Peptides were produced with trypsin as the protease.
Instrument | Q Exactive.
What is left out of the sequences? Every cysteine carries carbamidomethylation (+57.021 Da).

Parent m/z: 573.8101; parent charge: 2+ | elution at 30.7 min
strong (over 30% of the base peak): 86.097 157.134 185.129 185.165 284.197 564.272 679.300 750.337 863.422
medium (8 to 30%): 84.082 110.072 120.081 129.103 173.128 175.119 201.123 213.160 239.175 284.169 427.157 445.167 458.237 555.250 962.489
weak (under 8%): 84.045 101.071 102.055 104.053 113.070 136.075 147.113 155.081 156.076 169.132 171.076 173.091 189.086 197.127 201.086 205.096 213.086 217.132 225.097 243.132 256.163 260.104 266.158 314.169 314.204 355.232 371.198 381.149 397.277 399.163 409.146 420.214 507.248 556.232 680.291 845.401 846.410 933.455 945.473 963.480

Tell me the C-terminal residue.
Residue: arginine (R).

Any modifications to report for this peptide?
Nope.

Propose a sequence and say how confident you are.
ALVLADGSTSGR
Estimated probability: 99%
Competing matches: nothing close

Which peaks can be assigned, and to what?
y1 175.12, y5 507.25, y6 564.27, y7 679.30, y8 750.34, y9 863.42, y10 962.49, b2 185.13, b3 284.20, b4 397.28, a2 157.13, internal ST-H2O 171.08, internal LV-CO 185.17, internal ST 189.09, internal LV 213.16, L/I immonium 86.10

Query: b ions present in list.
b2, b3 and b4.

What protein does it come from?
Kelch motif/HYR domain protein (MXAN_6245, Q1CYZ9), residues 351 to 362.

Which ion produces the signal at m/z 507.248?
Identity of m/z 507.248: y5 - the last 5 residues (STSGR), charge 1+.

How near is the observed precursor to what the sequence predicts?
The theoretical m/z is 573.8093, which gives an error of +1.4 ppm.